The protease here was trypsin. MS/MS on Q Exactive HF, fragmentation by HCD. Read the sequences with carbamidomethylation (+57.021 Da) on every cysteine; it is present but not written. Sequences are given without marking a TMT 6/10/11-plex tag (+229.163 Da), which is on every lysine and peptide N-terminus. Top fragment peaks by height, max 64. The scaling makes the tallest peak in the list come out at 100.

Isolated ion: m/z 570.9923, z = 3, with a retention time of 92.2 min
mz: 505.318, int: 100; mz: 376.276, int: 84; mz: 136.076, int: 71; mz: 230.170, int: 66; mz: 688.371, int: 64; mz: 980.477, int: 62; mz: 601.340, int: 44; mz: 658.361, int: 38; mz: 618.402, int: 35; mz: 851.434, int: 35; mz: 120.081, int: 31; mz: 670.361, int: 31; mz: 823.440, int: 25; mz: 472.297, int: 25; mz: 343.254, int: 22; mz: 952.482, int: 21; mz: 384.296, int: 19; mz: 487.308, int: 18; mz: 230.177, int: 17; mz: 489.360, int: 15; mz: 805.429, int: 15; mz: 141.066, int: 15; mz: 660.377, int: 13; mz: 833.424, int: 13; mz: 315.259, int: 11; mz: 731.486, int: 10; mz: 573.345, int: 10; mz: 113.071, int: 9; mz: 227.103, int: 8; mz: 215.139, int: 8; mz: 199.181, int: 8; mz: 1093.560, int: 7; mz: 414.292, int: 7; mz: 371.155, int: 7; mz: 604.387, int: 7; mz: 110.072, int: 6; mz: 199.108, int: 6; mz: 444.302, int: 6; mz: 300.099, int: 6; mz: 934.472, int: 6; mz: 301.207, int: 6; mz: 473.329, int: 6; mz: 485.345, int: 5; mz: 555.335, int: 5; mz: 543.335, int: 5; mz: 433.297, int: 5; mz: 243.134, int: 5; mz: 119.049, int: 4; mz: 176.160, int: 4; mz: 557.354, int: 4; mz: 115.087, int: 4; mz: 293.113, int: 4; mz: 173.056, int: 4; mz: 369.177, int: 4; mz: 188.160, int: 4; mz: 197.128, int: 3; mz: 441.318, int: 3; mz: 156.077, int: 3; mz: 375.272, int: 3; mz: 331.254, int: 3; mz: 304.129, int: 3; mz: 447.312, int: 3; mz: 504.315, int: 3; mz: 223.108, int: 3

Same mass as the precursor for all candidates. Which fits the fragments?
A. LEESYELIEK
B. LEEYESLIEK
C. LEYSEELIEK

A fits best.

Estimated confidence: 0.99
Assignments: 136.076 Y immonium, 215.139 int(EL-CO), 230.170 intact tag, 243.134 int(EL), 293.113 int(YE), 315.259 a(1), 343.254 b(1), 376.276 y(1), 444.302 a(2), 472.297 b(2), 487.308 y(2)-H2O, 505.318 y(2), 573.345 a(3), 601.340 b(3), 618.402 y(3), 660.377 a(4), 670.361 b(4)-H2O, 688.371 b(4), 731.486 y(4), 823.440 a(5), 833.424 b(5)-H2O, 851.434 b(5), 952.482 a(6), 980.477 b(6), 1093.560 b(7)